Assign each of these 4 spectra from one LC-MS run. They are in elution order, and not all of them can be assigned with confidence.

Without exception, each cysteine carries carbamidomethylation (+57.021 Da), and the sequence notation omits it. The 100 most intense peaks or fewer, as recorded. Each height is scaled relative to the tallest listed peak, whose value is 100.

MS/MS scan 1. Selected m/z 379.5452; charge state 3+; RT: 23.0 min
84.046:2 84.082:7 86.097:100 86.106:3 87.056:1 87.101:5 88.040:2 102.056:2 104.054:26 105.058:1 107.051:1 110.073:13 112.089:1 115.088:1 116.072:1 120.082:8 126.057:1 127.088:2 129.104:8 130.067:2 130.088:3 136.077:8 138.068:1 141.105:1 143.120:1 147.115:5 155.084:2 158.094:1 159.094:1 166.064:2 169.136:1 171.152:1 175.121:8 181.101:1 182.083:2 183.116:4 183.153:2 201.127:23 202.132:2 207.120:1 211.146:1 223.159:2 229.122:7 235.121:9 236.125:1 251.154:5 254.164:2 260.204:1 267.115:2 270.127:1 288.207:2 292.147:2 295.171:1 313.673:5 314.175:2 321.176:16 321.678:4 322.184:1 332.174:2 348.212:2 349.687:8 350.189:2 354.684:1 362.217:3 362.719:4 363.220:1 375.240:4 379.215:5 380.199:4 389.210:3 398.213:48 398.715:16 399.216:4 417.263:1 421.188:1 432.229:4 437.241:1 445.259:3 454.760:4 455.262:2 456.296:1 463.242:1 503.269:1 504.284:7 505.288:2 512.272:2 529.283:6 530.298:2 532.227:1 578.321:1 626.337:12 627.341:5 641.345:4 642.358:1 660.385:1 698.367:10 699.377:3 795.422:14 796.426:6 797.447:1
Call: IDLPGHESLR, probability 99%
Modifications: none
Error: +13.3 ppm
Bonds covered: 9 of 9
Organism: Homo sapiens
Termini: one end was not made by the enzyme
Ion assignments: imm. E-H2O (84.046) | imm. L/I (86.097) | imm. L/I 13C (87.101) | imm. D (88.040) | imm. E (102.056) | imm. H (110.073) | imm. R-NH3 (112.089) | int PG-CO (127.088) | int PG (155.084) | y1-NH3 (158.094) | y1 (175.121) | int LP-CO (183.153) | a2 (201.127) | a2 13C (202.132) | int LP (211.146) | b2 (229.122) | int HE (267.115) | y2 (288.207) | y5++ (321.176) | y5++ 13C (321.678) | y6++ (349.687) | y6++ 13C (350.189) | y3 (375.240) | y7-H2O++ (389.210) | y7++ (398.213) | y7++ 13C (398.715) | y7++ 13C2 (399.216) | int PGHE (421.188) | y8++ (454.760) | y8++ 13C (455.262) | y9-H2O++ (503.269) | y4 (504.284) | y4 13C (505.288) | y9++ (512.272) | y5 (641.345) | y6 (698.367) | y7 (795.422) | y7 13C (796.426)

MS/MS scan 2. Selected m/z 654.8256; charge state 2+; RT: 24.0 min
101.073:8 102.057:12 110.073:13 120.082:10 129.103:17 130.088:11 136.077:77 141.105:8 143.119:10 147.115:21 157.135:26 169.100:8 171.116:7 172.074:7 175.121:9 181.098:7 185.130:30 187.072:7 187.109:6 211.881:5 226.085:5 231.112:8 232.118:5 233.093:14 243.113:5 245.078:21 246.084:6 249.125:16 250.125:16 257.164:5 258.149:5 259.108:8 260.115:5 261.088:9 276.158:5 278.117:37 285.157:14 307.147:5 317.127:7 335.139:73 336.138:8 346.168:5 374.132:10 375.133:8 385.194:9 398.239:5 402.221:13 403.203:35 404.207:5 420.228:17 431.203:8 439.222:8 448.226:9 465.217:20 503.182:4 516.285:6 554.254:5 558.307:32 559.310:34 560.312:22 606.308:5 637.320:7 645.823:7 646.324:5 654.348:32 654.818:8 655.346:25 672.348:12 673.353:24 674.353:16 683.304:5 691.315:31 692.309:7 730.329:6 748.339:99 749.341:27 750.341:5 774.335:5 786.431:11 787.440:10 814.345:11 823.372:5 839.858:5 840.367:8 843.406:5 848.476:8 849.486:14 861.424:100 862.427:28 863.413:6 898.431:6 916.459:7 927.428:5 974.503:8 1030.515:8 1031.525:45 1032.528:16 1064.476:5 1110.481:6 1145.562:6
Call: YNGILGPECGTK, probability 99%
Modifications: only the fixed ones
Error: +14.2 ppm
Bonds covered: 8 of 11
Organism: Homo sapiens
Termini: one end was not made by the enzyme
Ion assignments: imm. E (102.057) | y1-H2O (129.103) | y1-NH3 (130.088) | imm. Y (136.077) | int GI-CO (143.119) | y1 (147.115) | int GI (171.116) | int NG (172.074) | a2 (250.125) | b2-NH3 (261.088) | b2 (278.117) | int NGI (285.157) | a3 (307.147) | b3-H2O (317.127) | b3 (335.139) | a4 (420.228) | b4-NH3 (431.203) | b4 (448.226) | y4 (465.217) | prec-H2O++ (645.823) | prec-H2O++ 13C (646.324) | y6 (691.315) | y7-H2O (730.329) | y7 (748.339) | y7 13C (749.341) | y7 13C2 (750.341) | y8-H2O (843.406) | y8 (861.424) | y8 13C (862.427) | y9 (974.503) | y10 (1031.525) | y10 13C (1032.528) | y11 (1145.562)

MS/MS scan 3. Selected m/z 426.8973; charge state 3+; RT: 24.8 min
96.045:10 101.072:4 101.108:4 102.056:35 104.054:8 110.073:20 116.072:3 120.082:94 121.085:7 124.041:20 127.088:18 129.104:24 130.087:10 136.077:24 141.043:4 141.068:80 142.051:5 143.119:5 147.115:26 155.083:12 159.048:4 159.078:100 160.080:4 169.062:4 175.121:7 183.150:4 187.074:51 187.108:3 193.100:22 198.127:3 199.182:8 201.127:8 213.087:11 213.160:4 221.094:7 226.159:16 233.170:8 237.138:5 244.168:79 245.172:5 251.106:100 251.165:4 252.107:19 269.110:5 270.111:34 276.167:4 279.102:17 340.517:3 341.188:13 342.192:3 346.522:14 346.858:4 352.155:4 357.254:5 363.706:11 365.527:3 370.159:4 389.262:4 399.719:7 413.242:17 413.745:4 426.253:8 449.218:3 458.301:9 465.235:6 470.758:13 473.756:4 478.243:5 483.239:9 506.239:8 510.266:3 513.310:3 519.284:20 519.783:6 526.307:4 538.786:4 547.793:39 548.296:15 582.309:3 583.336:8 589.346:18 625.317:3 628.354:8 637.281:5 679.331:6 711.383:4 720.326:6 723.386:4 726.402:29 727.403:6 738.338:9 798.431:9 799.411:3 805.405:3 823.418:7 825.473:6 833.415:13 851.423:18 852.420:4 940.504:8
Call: GYLFSQGHLTR, probability 70%
Ion assignments: imm. Q (101.072) | imm. H (110.073) | imm. F (120.082) | imm. F 13C (121.085) | imm. Y (136.077) | y1 (175.121) | a2 (193.100) | b2 (221.094) | y2 (276.167) | y3 (389.262) | y7++ (399.719) | y4 (526.307) | y5 (583.336) | y6 (711.383) | y7 (798.431)

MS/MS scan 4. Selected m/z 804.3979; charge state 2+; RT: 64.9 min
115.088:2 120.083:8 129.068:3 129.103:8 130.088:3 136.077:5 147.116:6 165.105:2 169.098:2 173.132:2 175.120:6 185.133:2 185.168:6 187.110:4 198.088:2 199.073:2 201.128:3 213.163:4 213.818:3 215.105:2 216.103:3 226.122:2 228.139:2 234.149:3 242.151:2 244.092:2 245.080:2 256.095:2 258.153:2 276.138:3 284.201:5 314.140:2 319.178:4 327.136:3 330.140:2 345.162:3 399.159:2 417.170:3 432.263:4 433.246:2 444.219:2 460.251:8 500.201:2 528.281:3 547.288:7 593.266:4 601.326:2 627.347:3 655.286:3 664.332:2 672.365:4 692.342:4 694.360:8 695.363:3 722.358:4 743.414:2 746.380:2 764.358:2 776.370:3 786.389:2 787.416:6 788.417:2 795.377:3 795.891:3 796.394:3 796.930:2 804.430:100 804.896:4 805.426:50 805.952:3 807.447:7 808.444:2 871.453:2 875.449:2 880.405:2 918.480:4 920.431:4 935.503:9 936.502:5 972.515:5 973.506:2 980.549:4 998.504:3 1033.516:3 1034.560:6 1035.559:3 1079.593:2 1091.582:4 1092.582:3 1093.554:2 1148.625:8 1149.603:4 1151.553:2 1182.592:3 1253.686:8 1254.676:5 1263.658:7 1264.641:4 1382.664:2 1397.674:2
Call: AGSEDGGVQLFDISGR, probability 99%
Modifications: none
Error: +14.0 ppm
Bonds covered: 13 of 15
Organism: Homo sapiens
Termini: one end was not made by the enzyme
Ion assignments: imm. F (120.083) | b2 (129.068) | y1 (175.120) | b3-H2O (198.088) | b3 (216.103) | y3 (319.178) | b4-H2O (327.136) | y4 (432.263) | y5 (547.288) | b8-H2O (655.286) | y6 (694.360) | y6 13C (695.363) | prec-H2O++ (795.377) | prec-NH3++ (795.891) | prec-NH3++ 13C (796.394) | y7 (807.447) | y7 13C (808.444) | y8-NH3 (918.480) | y8 (935.503) | y8 13C (936.502) | y9 (1034.560) | y9 13C (1035.559) | y10 (1091.582) | y10 13C (1092.582) | y11 (1148.625) | y12 (1263.658)

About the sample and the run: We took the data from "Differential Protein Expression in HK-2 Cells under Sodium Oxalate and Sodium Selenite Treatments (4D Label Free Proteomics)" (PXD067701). Source species: Homo sapiens. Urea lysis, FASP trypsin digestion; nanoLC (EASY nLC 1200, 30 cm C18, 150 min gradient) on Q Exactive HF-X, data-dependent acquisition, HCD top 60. Conditions of this sample: strain: HK-2; material: cells. Proteins were proteolysed with trypsin. The peptide ions were fragmented by HCD.